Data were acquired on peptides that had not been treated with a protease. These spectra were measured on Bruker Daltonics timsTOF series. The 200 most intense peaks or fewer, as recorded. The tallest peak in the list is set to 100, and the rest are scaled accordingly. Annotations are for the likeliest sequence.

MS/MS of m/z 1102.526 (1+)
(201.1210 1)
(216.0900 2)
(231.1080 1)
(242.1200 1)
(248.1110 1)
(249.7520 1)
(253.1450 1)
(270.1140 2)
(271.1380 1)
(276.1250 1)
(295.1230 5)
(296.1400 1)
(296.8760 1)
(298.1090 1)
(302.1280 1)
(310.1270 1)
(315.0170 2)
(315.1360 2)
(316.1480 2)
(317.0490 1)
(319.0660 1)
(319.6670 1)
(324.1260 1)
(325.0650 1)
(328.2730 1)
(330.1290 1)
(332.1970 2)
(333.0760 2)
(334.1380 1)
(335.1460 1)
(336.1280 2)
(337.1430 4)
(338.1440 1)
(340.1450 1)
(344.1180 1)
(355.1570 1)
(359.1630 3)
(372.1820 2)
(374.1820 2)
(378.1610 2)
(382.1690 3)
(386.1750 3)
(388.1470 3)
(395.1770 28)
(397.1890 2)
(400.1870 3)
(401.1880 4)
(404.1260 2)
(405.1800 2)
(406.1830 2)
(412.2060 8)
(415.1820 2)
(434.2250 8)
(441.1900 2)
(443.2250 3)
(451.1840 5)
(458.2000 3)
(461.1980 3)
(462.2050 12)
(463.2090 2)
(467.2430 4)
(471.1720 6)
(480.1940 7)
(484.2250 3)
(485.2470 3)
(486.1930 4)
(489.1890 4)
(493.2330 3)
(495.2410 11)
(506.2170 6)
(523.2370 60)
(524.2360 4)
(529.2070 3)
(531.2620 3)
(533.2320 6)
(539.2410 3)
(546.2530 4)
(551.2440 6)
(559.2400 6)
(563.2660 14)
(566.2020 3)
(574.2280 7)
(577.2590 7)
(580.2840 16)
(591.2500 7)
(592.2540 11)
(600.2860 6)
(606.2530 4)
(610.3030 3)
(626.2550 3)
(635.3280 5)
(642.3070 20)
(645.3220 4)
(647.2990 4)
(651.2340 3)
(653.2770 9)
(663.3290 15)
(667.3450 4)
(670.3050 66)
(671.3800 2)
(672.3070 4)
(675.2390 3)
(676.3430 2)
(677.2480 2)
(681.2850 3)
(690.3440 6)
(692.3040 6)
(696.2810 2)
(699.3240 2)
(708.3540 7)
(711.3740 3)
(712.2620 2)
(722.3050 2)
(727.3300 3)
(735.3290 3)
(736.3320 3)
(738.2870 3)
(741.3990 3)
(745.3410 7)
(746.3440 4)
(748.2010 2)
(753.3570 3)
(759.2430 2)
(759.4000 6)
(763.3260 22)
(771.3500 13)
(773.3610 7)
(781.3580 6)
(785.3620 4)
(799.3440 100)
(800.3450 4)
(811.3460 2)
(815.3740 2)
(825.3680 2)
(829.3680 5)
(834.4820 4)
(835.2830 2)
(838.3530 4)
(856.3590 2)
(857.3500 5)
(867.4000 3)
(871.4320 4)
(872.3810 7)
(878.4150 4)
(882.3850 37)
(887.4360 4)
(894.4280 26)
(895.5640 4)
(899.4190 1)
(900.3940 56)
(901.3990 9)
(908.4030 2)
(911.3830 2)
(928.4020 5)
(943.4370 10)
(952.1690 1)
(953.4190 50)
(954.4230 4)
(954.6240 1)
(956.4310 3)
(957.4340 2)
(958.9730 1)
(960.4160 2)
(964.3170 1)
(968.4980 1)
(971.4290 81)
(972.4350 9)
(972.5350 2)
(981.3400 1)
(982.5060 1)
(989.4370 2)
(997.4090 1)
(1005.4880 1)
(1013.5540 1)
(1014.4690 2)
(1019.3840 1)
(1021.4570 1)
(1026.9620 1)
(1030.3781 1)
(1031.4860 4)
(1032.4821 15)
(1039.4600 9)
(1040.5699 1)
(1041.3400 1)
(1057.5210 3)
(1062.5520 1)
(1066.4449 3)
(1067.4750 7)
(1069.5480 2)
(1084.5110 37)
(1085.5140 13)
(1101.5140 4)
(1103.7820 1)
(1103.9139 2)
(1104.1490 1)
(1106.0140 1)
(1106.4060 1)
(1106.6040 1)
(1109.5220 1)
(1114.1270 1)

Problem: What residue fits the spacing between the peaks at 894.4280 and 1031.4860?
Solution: gap=137.0580; residue=histidine (H); residue mass=137.0589

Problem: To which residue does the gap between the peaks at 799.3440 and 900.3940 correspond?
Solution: Gap: 101.0500 | Match: threonine (T) | Residue mass: 101.0477

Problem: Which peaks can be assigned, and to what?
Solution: 708.3540 -> y6, 894.4280 -> y7, 1031.4860 -> y8, 395.1770 -> b3, 523.2370 -> b4, 670.3050 -> b5, 799.3440 -> b6, 900.3940 -> b7, 971.4290 -> b8, 690.3440 -> y6-H2O, 1014.4690 -> y8-NH3, 653.2770 -> b5-NH3, 882.3850 -> b7-H2O, 953.4190 -> b8-H2O, 495.2410 -> a4, 642.3070 -> a5, 771.3500 -> a6, 943.4370 -> a8, 1084.5110 -> precursor-H2O, 302.1280 -> internal ETA, 378.1610 -> internal FET, 405.1800 -> internal QFE, 462.2050 -> internal WQF, 506.2170 -> internal QFET, 591.2500 -> internal WQFE, 463.2090 -> internal WQF isotope, 524.2360 -> b4 isotope, 800.3450 -> b6 isotope, 901.3990 -> b7 isotope, 954.4230 -> b8-H2O isotope, 972.4350 -> b8 isotope, 1085.5140 -> precursor-H2O isotope

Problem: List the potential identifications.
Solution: AHWQFETAL
How sure: 99%
Next best: none

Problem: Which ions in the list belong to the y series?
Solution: y6, y7 and y8.

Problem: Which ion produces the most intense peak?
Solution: m/z 799.3440 represents b6, namely the first 6 residues (AHWQFE), charge 1+.

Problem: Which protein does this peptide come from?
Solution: UBA-like domain-containing protein 1 (UBALD1, Q8TB05), residues 35 to 43; the same sequence is also encoded elsewhere (other genes: 1).